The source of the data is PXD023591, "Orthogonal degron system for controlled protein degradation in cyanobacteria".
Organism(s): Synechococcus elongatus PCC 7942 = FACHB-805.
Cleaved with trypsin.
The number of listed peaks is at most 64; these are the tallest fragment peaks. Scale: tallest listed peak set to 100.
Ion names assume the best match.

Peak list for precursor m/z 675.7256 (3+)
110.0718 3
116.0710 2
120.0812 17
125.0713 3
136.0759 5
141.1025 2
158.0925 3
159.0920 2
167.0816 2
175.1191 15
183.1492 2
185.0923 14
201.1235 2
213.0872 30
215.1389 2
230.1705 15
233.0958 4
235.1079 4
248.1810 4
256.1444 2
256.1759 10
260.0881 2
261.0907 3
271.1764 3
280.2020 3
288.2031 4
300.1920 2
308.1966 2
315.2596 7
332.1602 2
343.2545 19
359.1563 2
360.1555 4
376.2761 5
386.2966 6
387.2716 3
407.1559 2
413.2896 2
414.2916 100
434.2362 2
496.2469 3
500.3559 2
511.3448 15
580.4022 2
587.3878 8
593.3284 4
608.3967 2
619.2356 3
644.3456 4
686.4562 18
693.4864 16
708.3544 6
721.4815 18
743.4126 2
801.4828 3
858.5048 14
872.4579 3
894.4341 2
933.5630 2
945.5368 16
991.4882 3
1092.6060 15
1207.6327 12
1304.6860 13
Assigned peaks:
| m/z | ion |
|---|---|
| 175.1191 | y1 |
| 288.2031 | y2 |
| 387.2716 | y3 |
| 500.3559 | y4 |
| 587.3878 | y5 |
| 686.4562 | y6 |
| 801.4828 | y7 |
| 858.5048 | y8 |
| 945.5368 | y9 |
| 1092.6060 | y10 |
| 1207.6327 | y11 |
| 1304.6860 | y12 |
| 343.2545 | b1 |
| 414.2916 | b2 |
| 511.3448 | b3 |
| 608.3967 | b4 |
| 721.4815 | b5 |
| 933.5630 | b7 |
| 158.0925 | y1-NH3 |
| 271.1764 | y2-NH3 |
| 315.2596 | a1 |
| 386.2966 | a2 |
| 580.4022 | a4 |
| 693.4864 | a5 |
| 185.0923 | internal PD-CO |
| 201.1235 | internal SL |
| 213.0872 | internal PD |
| 235.1079 | internal FS |
| 260.0881 | internal SGD |
| 300.1920 | internal VSL |
| 308.1966 | internal PPI |
| 359.1563 | internal SGDV |
| 360.1555 | internal PDF |
| 407.1559 | internal DFSG |
| 619.2356 | internal PDFSGD |
| 120.0812 | F immonium |
| 230.1705 | tag ion |
Candidate: (+229.16)-LAPPIPDFSGDVSLVLR (secure, 99%)
Modified residues: a TMT 6/10/11-plex tag on the N-terminus
Calculated monoisotopic mass: 2024.1509 Da
Precursor mass error: +2.0 ppm
Share of listed intensity explained: 83%
Cleavages seen: 16 of 16
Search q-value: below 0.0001
Species: Synechococcus elongatus
Observed mass: 2024.155 Da